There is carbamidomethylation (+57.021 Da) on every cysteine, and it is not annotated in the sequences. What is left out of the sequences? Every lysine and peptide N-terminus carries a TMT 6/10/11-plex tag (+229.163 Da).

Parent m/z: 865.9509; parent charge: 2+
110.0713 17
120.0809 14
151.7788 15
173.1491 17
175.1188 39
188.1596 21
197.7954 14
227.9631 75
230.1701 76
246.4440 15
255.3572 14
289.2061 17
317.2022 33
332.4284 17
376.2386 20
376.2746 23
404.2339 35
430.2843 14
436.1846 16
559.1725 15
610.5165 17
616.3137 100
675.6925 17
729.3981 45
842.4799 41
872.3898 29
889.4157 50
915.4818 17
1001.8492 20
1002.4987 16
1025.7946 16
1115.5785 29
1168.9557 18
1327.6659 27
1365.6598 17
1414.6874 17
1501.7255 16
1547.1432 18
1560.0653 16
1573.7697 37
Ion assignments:
| m/z | ion |
|---|---|
| 175.1188 | y1+ +R |
| 889.4157 | y8+ |
| 1002.4987 | y9+ +I |
| 1115.5785 | y10+ +I |
| 1327.6659 | y12+ +PD |
| 1414.6874 | y13+ +S |
| 317.2022 | b1+ +S |
| 404.2339 | b2+ +S |
| 616.3137 | b4+ +PD |
| 729.3981 | b5+ +I |
| 842.4799 | b6+ +I |
| 872.3898 | y8-NH3+ |
| 289.2061 | a1+ |
| 376.2386 | a2+ |
| 230.1701 | whole tag |
Best hit: SSPDIIPGGEWTSR [0.90]
Molecular formula: C73[13C]4H120N19[15N]O25
Calculated monoisotopic mass: 1729.8838 Da
Precursor mass error: +2.0 ppm
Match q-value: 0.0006
Measured neutral mass: 1729.887 Da

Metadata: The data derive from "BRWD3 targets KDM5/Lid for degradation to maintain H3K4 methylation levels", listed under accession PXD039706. The material is from Drosophila melanogaster. Recorded for this sample: material: embryos; time: 18-24 h after egg laying; extract: anti-HA immunoprecipitation; mixed conditions: BRWD3-HA IP and Oregon-R control IP, 3 replicates each. The sample was digested using trypsin. Fragmentation: HCD; instrument: Orbitrap Fusion.